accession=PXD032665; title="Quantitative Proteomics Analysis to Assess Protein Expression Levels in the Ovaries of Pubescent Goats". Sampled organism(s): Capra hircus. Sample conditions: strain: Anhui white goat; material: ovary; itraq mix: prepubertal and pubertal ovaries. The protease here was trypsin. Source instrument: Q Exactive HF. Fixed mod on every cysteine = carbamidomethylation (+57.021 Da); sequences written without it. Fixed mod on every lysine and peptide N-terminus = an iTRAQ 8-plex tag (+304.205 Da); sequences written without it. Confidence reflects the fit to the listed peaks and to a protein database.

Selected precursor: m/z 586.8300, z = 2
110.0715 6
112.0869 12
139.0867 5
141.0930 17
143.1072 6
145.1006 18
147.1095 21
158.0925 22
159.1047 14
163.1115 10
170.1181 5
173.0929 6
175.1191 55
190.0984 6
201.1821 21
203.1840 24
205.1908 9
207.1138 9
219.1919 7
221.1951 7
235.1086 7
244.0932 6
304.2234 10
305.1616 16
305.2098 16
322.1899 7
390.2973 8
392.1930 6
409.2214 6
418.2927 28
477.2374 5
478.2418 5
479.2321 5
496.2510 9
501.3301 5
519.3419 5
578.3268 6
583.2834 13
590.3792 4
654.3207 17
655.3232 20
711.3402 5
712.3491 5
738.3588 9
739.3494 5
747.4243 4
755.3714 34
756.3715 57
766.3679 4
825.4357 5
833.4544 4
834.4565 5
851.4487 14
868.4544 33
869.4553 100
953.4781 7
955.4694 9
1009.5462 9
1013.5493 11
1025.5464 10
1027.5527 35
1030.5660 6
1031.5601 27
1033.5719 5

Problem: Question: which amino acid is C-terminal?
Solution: It is arginine (R).

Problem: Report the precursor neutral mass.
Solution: Evaluating 2 × (m/z − 1.00728) gives 1171.645 Da.

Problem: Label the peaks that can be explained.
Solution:
y(1) 175.1191
y(2) 322.1899
y(3) 409.2214
y(4) 496.2510
y(5) 583.2834
y(6) 654.3207
y(7) 755.3714
b(1) 418.2927
b(2) 519.3419
b(3) 590.3792
y(1)-NH3 158.0925
y(2)-NH3 305.1616
y(3)-NH3 392.1930
y(4)-H2O 478.2418
y(4)-NH3 479.2321
b(2)-H2O 501.3301
b(6)-H2O 833.4544
a(1) 390.2973
precursor-NH3 2+ 578.3268
immonium R-NH3 112.0869

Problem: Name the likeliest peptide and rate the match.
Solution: ITASSSFR - 0.99

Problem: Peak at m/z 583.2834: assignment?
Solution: m/z: 583.2834 | Ion: y(5) | Description: the last 5 residues (SSSFR), charge 1+

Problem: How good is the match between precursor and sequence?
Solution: Error in ppm: -4.2 (calculated m/z 586.8325).